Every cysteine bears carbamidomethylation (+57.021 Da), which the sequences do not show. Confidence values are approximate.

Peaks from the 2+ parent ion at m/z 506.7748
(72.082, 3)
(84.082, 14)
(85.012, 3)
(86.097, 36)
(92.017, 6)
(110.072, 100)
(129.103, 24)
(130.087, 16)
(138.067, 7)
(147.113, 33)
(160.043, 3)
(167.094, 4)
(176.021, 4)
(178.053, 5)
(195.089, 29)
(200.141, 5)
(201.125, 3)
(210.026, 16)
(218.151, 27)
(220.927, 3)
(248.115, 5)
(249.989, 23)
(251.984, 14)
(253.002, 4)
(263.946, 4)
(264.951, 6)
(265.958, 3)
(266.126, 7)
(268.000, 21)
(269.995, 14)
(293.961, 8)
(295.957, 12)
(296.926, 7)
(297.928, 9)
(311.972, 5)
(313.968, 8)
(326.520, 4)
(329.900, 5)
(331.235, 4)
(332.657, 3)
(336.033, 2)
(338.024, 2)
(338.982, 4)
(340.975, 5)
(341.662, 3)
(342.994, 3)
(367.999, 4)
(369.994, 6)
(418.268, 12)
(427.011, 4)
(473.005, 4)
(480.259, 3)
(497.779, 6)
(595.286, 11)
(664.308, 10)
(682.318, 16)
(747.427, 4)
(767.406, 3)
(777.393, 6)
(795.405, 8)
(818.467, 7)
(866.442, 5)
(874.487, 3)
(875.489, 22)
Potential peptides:
- HGATLDSLAK (very likely, 95%)
Modifications: none
Molecular formula: C43H73N13O15
Theoretical neutral mass: 1011.5349 Da
Mass error: +0.1 ppm
Measured neutral mass: 1011.535 Da
Order not fixed by the main ion series: T4-L5
Matched peaks: 147.113 y1; 218.151 y2; 331.235 y3; 418.268 y4; 747.427 y7; 818.467 y8; 875.489 y9; 195.089 b2; 266.126 b3; 480.259 b5; 595.286 b6; 682.318 b7; 341.662 b7++; 795.405 b8; 866.442 b9; 129.103 y1-H2O; 130.087 y1-NH3; 200.141 y2-H2O; 201.125 y2-NH3; 248.115 b3-H2O; 664.308 b7-H2O; 332.657 b7-H2O++; 777.393 b8-H2O; 167.094 a2; 767.406 a8; 84.082 immonium K-NH3; 86.097 immonium L/I; 110.072 immonium H

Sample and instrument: Protein cleavage by trypsin. Spectra from Q Exactive.